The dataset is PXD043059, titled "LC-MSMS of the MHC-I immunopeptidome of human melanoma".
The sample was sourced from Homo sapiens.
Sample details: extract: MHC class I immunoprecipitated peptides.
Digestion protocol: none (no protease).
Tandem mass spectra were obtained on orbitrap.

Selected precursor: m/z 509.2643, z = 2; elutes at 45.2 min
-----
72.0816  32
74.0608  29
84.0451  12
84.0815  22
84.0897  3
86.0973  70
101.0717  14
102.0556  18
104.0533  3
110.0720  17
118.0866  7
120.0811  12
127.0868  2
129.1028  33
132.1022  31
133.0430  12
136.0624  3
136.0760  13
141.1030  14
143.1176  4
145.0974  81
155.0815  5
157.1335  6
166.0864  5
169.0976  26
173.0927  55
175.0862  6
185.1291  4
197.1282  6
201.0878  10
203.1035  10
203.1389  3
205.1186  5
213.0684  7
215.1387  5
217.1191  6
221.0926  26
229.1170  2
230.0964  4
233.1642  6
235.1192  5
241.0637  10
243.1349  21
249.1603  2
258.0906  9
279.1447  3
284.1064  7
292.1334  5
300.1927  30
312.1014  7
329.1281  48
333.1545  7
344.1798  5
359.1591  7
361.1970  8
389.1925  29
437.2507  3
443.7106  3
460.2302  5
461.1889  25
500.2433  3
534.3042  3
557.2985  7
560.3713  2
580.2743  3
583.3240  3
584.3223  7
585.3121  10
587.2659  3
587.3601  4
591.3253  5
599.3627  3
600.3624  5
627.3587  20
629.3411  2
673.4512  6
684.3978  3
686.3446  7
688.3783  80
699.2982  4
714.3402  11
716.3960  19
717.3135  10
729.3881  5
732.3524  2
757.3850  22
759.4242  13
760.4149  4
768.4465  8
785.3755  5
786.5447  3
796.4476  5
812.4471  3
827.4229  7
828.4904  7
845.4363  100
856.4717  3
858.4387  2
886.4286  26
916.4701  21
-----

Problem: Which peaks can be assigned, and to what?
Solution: 72.0816 is immonium V, 74.0608 is a1, 84.0451 is immonium E-H2O, 86.0973 is immonium L/I, 102.0556 is immonium E, 132.1022 is y1, 145.0974 is a2, 155.0815 is b2-H2O, 173.0927 is b2, 201.0878 is AE internal, 243.1349 is y2-H2O, 686.3446 is b6, 716.3960 is y6, 729.3881 is a7, 757.3850 is b7, 827.4229 is y7-H2O, 845.4363 is y7, 858.4387 is a8, 886.4286 is b8, 916.4701 is y8

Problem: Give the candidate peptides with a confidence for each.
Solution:
* TAEERVAEL 0.99

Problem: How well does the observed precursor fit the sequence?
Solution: theoretical_mz=509.2642; error=+0.2 ppm.

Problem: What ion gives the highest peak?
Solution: m/z 845.4363 represents y7, namely the last 7 residues (EERVAEL), charge 1+.

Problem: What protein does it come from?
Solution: Golgin subfamily B member 1 (GOLGB1, Q14789), residues 2700 to 2708.

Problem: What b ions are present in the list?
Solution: b2, b6, b7 and b8.